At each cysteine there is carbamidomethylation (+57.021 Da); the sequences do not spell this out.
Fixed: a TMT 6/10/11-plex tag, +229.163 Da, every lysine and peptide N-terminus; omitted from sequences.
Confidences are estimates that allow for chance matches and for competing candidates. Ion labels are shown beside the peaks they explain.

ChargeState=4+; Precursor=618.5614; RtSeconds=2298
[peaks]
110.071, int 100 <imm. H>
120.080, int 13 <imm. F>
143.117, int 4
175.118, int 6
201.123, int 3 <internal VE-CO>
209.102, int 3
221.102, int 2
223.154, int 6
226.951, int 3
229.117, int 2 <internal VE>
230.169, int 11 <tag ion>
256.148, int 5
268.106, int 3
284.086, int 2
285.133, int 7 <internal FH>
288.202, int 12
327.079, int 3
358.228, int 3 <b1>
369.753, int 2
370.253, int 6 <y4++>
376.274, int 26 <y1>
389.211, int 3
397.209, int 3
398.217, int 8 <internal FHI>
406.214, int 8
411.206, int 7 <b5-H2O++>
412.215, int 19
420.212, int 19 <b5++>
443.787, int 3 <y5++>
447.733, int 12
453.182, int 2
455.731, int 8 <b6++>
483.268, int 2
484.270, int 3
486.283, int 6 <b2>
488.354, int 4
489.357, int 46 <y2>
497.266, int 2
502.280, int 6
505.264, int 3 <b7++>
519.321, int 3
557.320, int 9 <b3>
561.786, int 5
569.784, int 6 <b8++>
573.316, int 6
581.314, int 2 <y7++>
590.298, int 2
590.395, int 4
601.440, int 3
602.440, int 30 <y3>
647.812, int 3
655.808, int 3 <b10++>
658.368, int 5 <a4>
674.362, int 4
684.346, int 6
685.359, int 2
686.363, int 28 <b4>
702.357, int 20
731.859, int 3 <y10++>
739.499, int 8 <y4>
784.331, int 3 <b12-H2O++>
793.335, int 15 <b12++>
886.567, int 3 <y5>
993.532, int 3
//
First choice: QQAEH(+15.99)AVEGDCDFHILK
How sure: 50%
Measured neutral mass: 2470.216 Da

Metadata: The digest was prepared with trypsin. Peptide fragmentation: HCD.